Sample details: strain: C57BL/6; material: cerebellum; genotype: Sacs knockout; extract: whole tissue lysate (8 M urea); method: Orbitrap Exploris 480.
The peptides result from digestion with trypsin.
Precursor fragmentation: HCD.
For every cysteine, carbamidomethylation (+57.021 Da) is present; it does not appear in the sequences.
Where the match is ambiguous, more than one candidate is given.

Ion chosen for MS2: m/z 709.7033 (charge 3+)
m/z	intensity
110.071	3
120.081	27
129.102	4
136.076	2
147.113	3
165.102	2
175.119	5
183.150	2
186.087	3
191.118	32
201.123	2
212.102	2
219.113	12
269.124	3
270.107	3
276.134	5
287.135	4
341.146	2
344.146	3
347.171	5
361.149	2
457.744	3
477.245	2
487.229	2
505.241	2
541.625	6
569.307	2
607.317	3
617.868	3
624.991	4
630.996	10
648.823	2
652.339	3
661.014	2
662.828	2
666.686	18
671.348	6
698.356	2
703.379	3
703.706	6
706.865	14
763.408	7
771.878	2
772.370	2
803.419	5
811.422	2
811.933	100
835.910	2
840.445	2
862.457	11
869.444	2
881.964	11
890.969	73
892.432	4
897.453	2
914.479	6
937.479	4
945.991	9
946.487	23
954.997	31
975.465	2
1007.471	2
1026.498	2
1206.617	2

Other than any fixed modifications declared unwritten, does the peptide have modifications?
No reportable modification.

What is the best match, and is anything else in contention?
AFQGTPLAQAVEGPSENVRR
Chance of being right: 99%
Not ruled out: -

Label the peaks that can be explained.
y15(2+) 811.933
y17(2+) 890.969
a2 191.118
y18(2+) 954.997
imm(F) 120.081
y18-NH3(2+) 946.487
y13(2+) 706.865
b2 219.113
y16(2+) 862.457
y17-H2O(2+) 881.964
y18-H2O(2+) 945.991
y14(2+) 763.408
y12(2+) 671.348
b9 914.479
parent-H2O(3+) 703.706
y1 175.119
internal FQ 276.134
y15-NH3(2+) 803.419
b3 347.171
internal QGT 287.135
y11(2+) 607.317
internal QGT-H2O 269.124
internal QG 186.087
y8(2+) 457.744
y12-NH3(2+) 662.828
b9-NH3 897.453
b7-NH3 698.356
b5-H2O 487.229
a5 477.245
y9-NH3 1026.498
b5 505.241

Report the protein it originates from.
Cytochrome b-c1 complex subunit 1, mitochondrial (Uqcrc1, Q9CZ13, Mus musculus), residues 191 to 210.

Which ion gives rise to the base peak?
The annotation at m/z 811.933 is y15(2+), which stands for the last 15 residues (PLAQAVEGPSENVRR), charge 2+.